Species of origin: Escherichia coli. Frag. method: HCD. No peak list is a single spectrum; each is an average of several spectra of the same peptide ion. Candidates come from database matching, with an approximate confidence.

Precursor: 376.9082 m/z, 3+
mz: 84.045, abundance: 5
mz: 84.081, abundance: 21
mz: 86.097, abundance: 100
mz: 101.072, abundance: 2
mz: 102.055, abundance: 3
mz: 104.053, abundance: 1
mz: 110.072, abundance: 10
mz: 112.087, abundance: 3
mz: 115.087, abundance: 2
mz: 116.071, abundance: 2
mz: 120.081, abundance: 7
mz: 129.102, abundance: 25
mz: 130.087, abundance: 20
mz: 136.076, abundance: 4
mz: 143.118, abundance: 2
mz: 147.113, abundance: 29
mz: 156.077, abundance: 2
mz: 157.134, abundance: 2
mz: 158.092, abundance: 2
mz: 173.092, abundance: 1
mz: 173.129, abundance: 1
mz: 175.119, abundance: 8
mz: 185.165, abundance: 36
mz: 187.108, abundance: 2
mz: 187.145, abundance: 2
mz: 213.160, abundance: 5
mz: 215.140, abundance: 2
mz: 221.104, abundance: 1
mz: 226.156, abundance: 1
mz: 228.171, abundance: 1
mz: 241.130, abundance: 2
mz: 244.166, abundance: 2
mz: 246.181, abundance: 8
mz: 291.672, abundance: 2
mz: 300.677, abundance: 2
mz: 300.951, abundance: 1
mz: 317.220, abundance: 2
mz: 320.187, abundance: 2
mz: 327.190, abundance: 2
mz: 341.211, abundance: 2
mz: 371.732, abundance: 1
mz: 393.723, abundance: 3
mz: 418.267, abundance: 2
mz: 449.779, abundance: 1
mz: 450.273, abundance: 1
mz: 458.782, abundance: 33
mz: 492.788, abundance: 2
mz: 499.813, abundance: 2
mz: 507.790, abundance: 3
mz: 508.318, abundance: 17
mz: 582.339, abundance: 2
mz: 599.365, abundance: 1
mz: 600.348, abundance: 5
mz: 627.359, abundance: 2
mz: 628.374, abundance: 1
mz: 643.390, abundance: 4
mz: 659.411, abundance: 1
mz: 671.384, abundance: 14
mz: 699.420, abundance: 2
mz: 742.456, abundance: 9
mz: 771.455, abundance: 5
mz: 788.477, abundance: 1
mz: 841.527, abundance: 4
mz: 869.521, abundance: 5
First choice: LVTRIQTAVK 99%
Mods: none; Calculated mass: 1127.7026 Da; Matched intensity: 70%; Cleavages seen: 7 of 9; Source protein: Chaperone protein Skp (skp, P0AEU7); Protein positions: 116-125
Annotation:
147.113: y1
246.181: y2
317.220: y3
418.267: y4
659.411: y6
458.782: y8²⁺
508.318: y9²⁺
213.160: b2
129.102: y1-H2O
130.087: y1-NH3
228.171: y2-H2O
449.779: y8-H2O²⁺
450.273: y8-NH3²⁺
185.165: a2
173.092: internal TA
84.045: immonium Q-NH3
84.081: immonium K-NH3
86.097: immonium L/I
101.072: immonium Q
112.087: immonium R-NH3